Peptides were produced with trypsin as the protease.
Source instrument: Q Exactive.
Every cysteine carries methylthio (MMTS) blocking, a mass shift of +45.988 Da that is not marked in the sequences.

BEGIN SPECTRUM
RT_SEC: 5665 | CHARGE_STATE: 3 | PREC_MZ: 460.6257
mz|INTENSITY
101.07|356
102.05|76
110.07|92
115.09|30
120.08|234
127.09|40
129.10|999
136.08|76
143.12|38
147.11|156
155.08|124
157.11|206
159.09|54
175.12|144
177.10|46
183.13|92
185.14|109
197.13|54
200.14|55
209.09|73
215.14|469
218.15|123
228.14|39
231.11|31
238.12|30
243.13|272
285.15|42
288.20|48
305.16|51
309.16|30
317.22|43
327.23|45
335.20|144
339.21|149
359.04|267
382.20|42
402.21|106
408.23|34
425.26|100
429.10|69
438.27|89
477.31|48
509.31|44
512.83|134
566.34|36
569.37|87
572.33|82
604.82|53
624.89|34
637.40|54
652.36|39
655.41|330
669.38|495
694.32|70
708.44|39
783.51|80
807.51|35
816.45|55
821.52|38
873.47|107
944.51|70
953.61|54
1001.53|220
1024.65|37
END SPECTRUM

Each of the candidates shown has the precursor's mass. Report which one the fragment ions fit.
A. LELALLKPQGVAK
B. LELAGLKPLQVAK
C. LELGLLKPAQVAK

Selected: B, LELAGLKPLQVAK. Counting the matched b and y ions gives 9 for A, 11 for B and 7 for C.

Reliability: confident
Labelled peaks:
101.07,Q immonium
102.05,E immonium
129.10,y1-H2O
147.11,y1
200.14,y2-H2O
215.14,a2
218.15,y2
243.13,b2
317.22,y3
438.27,internal-PLQV
477.31,y9(2+)
509.31,internal-PLQVA
512.83,y10(2+)
569.37,y11(2+)
624.89,y12-H2O(2+)
655.41,y6
783.51,y7
953.61,y9
1024.65,y10